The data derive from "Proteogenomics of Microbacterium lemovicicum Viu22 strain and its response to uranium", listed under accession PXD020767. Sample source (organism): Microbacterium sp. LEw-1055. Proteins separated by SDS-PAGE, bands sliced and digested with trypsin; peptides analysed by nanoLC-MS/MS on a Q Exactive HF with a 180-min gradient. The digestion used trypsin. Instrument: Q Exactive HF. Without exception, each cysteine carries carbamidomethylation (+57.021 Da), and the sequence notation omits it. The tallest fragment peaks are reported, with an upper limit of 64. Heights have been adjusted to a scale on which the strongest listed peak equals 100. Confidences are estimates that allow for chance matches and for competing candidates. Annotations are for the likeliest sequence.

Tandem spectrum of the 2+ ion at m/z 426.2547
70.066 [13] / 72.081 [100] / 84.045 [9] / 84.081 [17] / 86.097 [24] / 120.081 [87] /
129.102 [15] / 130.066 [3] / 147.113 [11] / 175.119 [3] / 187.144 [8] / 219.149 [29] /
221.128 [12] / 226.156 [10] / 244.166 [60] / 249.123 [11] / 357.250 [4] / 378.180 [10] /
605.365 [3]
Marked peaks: y1 +K = 147.113, y2 +P = 244.166, y3 +L = 357.250, y5 +TF = 605.365, y1-H2O = 129.102, y2-H2O = 226.156, a2 = 219.149, int(FT-CO) = 221.128, int(FT) = 249.123, imm(P) = 70.066, imm(V) = 72.081, imm(K-NH3) = 84.081, imm(L/I) = 86.097, imm(F) = 120.081
What it could be:
  VFTFLPK	secure
Error: -0.5 ppm
Intensity explained: 92%
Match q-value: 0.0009
Neutral mass: 850.495 Da